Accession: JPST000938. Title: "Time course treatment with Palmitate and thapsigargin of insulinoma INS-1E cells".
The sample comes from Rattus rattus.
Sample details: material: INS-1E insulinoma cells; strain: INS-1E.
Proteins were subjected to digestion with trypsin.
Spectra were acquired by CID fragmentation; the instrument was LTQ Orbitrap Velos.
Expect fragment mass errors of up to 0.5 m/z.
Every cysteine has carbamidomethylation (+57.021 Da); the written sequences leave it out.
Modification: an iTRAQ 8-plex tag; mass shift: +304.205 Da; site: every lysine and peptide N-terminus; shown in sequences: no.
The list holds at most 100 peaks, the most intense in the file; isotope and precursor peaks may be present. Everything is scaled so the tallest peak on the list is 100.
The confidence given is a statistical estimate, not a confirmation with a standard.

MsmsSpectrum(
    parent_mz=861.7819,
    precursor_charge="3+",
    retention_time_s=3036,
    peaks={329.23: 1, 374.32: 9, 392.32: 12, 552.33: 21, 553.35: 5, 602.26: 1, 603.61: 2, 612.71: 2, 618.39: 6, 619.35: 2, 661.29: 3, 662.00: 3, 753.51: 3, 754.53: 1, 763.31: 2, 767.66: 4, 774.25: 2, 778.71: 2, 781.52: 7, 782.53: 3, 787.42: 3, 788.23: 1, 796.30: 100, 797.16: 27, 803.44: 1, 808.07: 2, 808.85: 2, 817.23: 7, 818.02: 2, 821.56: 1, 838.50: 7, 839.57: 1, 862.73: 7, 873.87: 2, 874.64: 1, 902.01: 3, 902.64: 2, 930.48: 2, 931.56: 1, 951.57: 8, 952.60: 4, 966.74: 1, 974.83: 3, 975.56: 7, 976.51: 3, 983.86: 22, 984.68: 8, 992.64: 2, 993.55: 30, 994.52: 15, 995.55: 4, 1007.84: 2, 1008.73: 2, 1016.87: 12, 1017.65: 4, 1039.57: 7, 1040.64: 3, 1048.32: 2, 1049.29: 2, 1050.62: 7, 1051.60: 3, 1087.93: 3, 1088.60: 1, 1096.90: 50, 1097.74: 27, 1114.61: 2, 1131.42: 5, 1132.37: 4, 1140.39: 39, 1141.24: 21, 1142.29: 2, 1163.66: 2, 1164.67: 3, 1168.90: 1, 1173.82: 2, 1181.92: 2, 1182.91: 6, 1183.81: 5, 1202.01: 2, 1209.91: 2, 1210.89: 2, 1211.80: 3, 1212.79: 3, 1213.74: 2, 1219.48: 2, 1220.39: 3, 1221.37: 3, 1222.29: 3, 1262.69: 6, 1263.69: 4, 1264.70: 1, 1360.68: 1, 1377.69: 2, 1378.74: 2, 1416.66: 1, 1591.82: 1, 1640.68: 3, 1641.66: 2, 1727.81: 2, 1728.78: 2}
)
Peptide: SPEYPDGRDVIVIGNDITYR - confident, 99%
Molecular formula: C107[13C]7H179N30[15N]O37 | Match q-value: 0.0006 | Source protein: Acetyl-CoA carboxylase 1 (Acaca, P11497) | Location: 1667-1686 | Residues whose order the peaks leave open: Y4-D6, G7-R8, I11-V12, G14-D16, I17-R20
Fragment ions: [(392.32, "b1"), (552.33, "y4"), (553.35, "y4 isotope"), (618.39, "b3"), (619.35, "b3 isotope"), (753.51, "a4"), (796.30, "y14^2"), (817.23, "b12^2"), (838.50, "y7"), (839.57, "y7 isotope"), (951.57, "y8"), (952.60, "y8 isotope"), (975.56, "b6-H2O"), (976.51, "b6-H2O isotope"), (983.86, "y17^2"), (993.55, "b6"), (994.52, "b6 isotope"), (1016.87, "b16^2"), (1048.32, "y18^2"), (1096.90, "y19^2"), (1114.61, "b18-H2O^2"), (1163.66, "y10"), (1262.69, "y11"), (1263.69, "y11 isotope"), (1377.69, "y12"), (1378.74, "y12 isotope")]